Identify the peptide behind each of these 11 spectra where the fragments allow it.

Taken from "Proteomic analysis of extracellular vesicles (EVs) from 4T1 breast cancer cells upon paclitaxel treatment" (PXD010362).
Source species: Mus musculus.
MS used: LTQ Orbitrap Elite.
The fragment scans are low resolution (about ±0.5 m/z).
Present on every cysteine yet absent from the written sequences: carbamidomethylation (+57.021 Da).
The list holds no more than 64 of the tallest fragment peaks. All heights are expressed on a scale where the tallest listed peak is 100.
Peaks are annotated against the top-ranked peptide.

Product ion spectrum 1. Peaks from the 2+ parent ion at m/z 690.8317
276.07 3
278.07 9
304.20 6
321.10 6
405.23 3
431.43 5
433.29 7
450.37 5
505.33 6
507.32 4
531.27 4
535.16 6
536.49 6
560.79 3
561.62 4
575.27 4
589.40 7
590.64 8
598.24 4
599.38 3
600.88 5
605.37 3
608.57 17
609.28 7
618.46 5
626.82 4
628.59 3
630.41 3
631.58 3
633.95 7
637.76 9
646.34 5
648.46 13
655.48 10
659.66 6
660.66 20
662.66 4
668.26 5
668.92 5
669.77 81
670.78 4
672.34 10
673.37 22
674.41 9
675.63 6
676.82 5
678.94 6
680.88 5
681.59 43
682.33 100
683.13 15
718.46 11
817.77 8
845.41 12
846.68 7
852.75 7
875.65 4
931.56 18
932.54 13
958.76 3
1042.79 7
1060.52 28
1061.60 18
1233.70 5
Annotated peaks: y2 304.20, y3 433.29, y5 575.27, y12-H2O^2 608.57, b6-H2O 630.41, y6 646.34, b6 648.46, prec-H2O^2 681.59, b7-NH3 718.46, b10-NH3 931.56, b10-NH3 iso1 932.54, b11-NH3 1060.52, b11-NH3 iso1 1061.60, y12 1233.70
Assignment: M[Oxidation]SVSARSAAAEER
P(correct): 98%
Also possible: none found
Monoisotopic mass: 1379.6463 Da
Explained intensity: 28%
Backbone bonds with an ion: 6 of 12
From protein: Septin-7 (Septin7, O55131)

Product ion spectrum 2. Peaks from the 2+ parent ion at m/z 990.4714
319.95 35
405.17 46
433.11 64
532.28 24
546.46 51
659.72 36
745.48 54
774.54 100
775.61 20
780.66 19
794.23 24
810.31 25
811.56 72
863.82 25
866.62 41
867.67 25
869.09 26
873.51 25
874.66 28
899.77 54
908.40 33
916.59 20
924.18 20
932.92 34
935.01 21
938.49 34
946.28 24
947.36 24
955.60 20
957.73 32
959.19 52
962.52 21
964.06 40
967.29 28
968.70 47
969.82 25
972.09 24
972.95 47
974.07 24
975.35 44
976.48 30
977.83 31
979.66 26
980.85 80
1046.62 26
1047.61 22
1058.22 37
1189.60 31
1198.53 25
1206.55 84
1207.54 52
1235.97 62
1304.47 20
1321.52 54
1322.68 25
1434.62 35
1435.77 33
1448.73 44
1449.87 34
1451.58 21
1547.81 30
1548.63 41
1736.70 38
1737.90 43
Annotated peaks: b4 433.11, y4 532.28, b5 546.46, y6 745.48, b7 774.54, b7 iso1 775.61, b15^2 869.09, y15^2 899.77, b8-H2O 916.59, y16^2 935.01, y9 1046.62, y9 iso1 1047.61, y10 1206.55, y10 iso1 1207.54, y11-NH3 1304.47, y11 1321.52, y11 iso1 1322.68, y12 1434.62, y12 iso1 1435.77, b13 1448.73, b13 iso1 1449.87, y13 1547.81, b15 1736.70
Assignment: [Ammonia-loss]-QAHILLDCGEDNVCKPK
P(correct): 99%
Also possible: none found
Monoisotopic mass: 1978.9241 Da
Explained intensity: 40%
Backbone bonds with an ion: 10 of 16
From protein: Integrin alpha-V (Itgav, P43406)

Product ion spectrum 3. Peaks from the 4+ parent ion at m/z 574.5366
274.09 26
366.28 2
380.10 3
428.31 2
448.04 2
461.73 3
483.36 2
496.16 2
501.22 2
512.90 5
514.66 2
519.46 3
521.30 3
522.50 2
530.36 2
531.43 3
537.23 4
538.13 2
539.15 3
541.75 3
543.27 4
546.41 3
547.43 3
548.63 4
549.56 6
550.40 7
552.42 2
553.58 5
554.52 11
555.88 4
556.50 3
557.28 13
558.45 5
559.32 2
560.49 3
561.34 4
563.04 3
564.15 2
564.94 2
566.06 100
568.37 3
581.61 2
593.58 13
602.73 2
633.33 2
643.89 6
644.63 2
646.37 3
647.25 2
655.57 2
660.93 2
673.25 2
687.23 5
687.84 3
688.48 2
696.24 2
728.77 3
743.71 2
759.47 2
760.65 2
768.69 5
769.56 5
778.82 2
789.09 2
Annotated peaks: no assignments
Assignment: unknown

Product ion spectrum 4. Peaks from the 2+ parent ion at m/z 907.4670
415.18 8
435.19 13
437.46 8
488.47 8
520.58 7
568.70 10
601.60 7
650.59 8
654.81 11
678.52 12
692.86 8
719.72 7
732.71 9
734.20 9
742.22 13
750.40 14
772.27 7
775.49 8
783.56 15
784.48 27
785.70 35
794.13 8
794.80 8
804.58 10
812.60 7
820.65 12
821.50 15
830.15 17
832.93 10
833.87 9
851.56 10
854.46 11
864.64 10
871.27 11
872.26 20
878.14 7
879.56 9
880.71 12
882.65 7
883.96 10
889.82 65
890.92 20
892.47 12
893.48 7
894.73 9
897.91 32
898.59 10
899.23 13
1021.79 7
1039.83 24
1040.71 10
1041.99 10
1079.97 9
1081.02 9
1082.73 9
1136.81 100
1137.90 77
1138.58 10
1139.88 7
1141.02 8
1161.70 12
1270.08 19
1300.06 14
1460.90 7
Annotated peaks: no assignments
Assignment: unidentified

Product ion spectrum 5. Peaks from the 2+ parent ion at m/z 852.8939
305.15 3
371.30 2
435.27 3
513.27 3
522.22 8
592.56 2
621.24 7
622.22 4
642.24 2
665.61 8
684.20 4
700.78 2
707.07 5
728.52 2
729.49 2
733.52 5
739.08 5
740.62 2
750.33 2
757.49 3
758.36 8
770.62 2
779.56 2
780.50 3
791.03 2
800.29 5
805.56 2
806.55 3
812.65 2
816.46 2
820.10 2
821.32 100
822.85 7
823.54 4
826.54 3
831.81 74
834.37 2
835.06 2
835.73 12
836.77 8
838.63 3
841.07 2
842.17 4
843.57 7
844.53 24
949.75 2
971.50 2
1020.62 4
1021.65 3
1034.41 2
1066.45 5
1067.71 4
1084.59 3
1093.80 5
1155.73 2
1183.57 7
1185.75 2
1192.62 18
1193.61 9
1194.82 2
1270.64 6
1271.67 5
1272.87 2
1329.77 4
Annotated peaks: b2 305.15, b4 513.27, y4 522.22, y5 621.24, y7 835.73, b9 971.50, y9 1020.62, y9 iso1 1021.65, b10-H2O 1066.45, b10 1084.59, b11 1183.57, y11 1192.62, y11 iso1 1193.61, y12 1329.77
Assignment: [Acetyl]-FN[Deamidated]AHGDANTIVCNTK
P(correct): 90%
Also possible: none found
Monoisotopic mass: 1703.7573 Da
Explained intensity: 20%
Backbone bonds with an ion: 8 of 14
From protein: Galectin-1 (Lgals1, P16045)

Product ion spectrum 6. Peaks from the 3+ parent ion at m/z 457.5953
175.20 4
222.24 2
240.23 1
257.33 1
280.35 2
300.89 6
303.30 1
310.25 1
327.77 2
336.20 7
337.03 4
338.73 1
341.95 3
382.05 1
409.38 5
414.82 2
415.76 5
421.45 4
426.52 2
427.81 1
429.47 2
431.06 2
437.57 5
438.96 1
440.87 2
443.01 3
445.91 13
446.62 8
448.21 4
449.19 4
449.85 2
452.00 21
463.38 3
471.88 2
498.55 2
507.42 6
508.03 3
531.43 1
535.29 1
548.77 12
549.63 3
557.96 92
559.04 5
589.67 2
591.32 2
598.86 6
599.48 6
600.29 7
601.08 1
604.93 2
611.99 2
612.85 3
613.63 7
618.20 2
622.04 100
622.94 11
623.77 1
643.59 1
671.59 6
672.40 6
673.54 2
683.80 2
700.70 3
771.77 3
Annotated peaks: no assignments
Assignment: not identified

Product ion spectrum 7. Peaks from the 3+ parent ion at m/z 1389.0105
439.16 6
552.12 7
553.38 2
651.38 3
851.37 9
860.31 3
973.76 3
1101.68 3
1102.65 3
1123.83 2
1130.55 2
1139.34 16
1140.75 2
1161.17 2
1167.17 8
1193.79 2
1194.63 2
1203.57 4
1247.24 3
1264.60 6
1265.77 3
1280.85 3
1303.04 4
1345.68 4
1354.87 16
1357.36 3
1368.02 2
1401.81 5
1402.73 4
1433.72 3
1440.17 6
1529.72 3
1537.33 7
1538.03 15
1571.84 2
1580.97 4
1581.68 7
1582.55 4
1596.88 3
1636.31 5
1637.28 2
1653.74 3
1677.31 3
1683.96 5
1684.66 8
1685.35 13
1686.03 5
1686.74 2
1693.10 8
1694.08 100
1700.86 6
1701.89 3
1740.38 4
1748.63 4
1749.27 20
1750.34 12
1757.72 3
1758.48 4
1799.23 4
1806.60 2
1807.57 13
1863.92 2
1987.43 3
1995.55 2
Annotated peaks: no assignments
Assignment: unassigned

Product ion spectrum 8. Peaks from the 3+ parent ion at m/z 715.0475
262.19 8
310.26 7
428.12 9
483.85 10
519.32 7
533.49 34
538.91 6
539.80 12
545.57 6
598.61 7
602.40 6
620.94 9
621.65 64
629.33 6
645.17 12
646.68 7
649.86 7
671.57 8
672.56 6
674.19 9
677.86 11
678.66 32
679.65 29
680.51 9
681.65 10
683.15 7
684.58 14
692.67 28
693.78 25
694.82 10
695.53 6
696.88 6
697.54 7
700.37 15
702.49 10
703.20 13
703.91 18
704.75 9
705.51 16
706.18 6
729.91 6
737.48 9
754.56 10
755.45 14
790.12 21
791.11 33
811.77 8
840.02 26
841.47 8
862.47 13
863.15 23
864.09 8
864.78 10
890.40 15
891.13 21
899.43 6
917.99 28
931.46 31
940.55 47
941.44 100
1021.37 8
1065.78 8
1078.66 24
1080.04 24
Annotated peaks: no assignments
Assignment: unknown

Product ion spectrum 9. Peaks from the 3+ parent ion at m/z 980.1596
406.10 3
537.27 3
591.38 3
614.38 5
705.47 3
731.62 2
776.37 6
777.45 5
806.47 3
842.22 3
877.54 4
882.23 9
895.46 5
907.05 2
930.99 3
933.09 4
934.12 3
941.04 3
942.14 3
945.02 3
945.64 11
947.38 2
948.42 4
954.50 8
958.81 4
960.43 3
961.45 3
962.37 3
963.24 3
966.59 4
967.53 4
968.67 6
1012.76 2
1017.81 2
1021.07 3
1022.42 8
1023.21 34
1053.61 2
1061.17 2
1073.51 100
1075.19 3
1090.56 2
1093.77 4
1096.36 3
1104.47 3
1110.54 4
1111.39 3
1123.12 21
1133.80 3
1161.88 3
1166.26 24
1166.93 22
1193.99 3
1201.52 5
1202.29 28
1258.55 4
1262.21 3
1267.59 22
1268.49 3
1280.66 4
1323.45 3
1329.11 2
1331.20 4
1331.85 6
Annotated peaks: no assignments
Assignment: unidentified

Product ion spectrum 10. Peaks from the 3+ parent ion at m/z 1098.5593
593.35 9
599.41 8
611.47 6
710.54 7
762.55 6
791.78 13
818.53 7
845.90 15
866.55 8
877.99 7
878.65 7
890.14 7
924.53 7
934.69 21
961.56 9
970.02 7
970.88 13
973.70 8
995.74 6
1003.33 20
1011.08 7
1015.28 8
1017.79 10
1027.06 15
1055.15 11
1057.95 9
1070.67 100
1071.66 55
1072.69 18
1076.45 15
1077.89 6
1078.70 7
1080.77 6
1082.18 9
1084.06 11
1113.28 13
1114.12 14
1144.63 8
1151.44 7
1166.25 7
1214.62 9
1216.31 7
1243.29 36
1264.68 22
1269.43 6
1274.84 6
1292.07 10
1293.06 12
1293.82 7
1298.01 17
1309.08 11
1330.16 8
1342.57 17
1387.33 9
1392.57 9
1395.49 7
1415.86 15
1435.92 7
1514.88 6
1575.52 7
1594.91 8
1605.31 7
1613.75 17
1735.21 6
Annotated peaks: no assignments
Assignment: unknown

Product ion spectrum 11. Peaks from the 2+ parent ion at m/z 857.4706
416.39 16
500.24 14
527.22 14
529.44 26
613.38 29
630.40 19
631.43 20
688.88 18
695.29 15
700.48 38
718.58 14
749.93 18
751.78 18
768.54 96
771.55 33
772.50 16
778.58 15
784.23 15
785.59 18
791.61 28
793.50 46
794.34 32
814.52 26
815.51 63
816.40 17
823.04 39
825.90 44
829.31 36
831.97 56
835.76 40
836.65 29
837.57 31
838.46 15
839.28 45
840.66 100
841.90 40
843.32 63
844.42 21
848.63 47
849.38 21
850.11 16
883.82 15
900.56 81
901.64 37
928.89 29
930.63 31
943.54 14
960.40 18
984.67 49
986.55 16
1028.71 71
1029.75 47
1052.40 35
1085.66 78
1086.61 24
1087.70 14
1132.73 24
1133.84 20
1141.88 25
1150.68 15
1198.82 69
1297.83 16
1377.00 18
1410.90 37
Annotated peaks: no assignments
Assignment: no confident match